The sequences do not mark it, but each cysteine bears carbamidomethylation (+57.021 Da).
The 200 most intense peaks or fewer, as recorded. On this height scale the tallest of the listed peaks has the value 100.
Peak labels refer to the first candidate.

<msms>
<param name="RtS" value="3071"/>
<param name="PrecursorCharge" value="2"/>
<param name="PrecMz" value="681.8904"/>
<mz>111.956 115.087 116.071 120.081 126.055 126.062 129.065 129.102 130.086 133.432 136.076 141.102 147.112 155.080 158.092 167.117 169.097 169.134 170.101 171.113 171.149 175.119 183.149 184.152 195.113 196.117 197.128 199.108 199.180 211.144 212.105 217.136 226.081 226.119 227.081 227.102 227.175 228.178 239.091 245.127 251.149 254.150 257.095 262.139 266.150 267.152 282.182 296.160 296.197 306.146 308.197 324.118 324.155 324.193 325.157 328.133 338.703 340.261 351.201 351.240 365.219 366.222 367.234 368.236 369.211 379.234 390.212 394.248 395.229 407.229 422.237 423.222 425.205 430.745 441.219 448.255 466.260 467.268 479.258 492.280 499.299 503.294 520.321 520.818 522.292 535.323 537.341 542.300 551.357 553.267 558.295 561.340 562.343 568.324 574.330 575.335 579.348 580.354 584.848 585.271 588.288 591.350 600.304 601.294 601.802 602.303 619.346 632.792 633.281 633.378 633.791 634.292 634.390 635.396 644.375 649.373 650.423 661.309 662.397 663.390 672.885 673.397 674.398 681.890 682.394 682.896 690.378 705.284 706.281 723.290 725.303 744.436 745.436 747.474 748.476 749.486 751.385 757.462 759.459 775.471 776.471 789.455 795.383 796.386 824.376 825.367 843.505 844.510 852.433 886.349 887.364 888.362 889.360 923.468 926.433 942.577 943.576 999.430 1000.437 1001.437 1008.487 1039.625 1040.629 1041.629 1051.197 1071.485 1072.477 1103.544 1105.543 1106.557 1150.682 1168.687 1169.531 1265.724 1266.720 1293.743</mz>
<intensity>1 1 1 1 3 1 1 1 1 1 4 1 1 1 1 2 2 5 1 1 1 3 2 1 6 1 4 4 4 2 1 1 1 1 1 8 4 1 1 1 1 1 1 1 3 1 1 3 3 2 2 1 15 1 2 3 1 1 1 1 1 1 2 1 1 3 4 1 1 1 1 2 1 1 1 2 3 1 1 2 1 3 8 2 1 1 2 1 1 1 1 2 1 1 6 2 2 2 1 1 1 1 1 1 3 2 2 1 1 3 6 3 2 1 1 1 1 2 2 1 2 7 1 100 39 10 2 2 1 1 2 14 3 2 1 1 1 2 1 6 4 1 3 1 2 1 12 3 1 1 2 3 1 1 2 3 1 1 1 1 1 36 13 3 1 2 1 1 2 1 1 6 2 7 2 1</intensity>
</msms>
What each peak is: 175.12 (y1); 390.21 (y4); 503.29 (y5); 574.33 (y6); 673.40 (y7); 744.44 (y8); 843.51 (y9); 942.58 (y10); 1039.63 (y11); 520.32 (y11 2+); 1265.72 (y13); 195.11 (b2); 324.16 (b3); 619.35 (b6); 690.38 (b7); 789.46 (b8); 158.09 (y1-NH3); 245.13 (y2-NH3); 306.15 (b3-H2O); 167.12 (a2); 296.16 (a3); 591.35 (a6); 672.89 (p-H2O 2+); 681.89 (p 2+); 129.07 (GA internal); 169.13 (PV-CO internal); 171.11 (VA internal); 197.13 (PV internal); 199.11 (PE-CO internal); 227.10 (PE internal); 296.20 (PVV internal); 367.23 (PVVA internal); 423.22 (PEPV internal); 522.29 (PEPVV internal); 537.34 (PVVAVA internal); 196.12 (b2 isotope); 325.16 (b3 isotope); 368.24 (PVVA internal isotope); 575.34 (y6 isotope); 674.40 (y7 isotope); 682.39 (p 2+ isotope); 682.90 (p 2+ 2nd isotope); 745.44 (y8 isotope); 844.51 (y9 isotope); 943.58 (y10 isotope); 1040.63 (y11 isotope); 1041.63 (y11 2nd isotope); 1266.72 (y13 isotope)
Ranked matches:
1) PPEPVVAVALGASR (secure, 99%)
Mods: none | Elemental formula: C61H103N17O18 | Calculated mass: 1361.7667 Da | Mass error: -0.3 ppm | Share of listed intensity explained: 68% | Cleavages seen: 11 of 13 | Order not shown by the fragments: G11-S13

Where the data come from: Source species: Homo sapiens. Note that fragmentation was by HCD.